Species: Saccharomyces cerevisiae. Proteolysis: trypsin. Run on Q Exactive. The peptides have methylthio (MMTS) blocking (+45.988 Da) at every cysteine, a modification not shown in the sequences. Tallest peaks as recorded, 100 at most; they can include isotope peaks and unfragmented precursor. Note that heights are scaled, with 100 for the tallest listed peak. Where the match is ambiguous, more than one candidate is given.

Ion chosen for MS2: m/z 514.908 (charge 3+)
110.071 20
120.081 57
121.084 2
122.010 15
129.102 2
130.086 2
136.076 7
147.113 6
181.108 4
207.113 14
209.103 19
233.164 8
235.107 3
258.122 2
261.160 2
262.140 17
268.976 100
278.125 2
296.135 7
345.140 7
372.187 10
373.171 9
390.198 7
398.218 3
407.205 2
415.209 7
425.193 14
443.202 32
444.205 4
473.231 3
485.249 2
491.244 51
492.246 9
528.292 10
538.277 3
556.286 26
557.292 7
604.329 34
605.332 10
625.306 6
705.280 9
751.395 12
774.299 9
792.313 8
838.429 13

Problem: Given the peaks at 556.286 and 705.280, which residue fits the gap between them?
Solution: For a gap of 148.994, the match is cysteine (C) with methylthio (MMTS) blocking, with residue mass 148.997.

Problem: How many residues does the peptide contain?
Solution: 13 residues in total.

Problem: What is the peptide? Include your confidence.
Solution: HASFLCSFITQDK - confident, 99%

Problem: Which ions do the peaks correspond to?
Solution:
m/z 110.071: imm H
m/z 120.081: imm F
m/z 121.084: imm F isotope
m/z 129.102: y1-18
m/z 130.086: y1-17
m/z 147.113: y1
m/z 181.108: a2
m/z 207.113: internal-SF-28
m/z 209.103: b2
m/z 233.164: internal-FL-28
m/z 235.107: internal-SF
m/z 261.160: internal-FL
m/z 262.140: y2
m/z 278.125: b3-18
m/z 296.135: b3
m/z 345.140: internal-TQD
m/z 372.187: y3-18
m/z 373.171: y3-17
m/z 390.198: y3
m/z 415.209: a4
m/z 425.193: b4-18
m/z 443.202: b4
m/z 444.205: b4 isotope
m/z 473.231: y4-18
m/z 491.244: y4
m/z 492.246: y4 isotope
m/z 528.292: a5
m/z 538.277: b5-18
m/z 556.286: b5
m/z 557.292: b5 isotope
m/z 604.329: y5
m/z 605.332: y5 isotope
m/z 705.280: b6
m/z 751.395: y6
m/z 774.299: b7-18
m/z 792.313: b7
m/z 838.429: y7

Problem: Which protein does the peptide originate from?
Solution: Fatty acid synthase subunit beta (FAS1, P07149), residues 1151 to 1163.